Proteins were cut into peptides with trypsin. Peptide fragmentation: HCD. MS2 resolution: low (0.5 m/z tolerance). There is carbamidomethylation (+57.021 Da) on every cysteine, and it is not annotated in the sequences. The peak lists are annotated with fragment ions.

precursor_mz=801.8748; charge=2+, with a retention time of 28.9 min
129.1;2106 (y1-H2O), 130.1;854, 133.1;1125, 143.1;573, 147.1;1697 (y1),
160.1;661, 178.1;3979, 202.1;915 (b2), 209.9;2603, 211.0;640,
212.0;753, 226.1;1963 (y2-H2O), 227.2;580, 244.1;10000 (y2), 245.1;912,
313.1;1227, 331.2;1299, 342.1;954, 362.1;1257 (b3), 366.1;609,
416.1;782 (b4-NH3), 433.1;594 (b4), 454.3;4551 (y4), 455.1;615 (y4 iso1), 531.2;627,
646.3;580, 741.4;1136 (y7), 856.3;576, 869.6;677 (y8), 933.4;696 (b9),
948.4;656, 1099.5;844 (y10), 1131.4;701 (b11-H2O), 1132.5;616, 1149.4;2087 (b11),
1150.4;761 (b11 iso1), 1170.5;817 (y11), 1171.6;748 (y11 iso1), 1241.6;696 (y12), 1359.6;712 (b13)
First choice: NSCAADDKATDPLPK
Estimated probability: 99%
Could also be: none
Modified residues: only the fixed ones
Precursor error: -0.3 ppm
Cleavages seen: 10 of 14
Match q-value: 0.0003
Order not shown by the fragments: N1-S2, T10-D11, P12-L13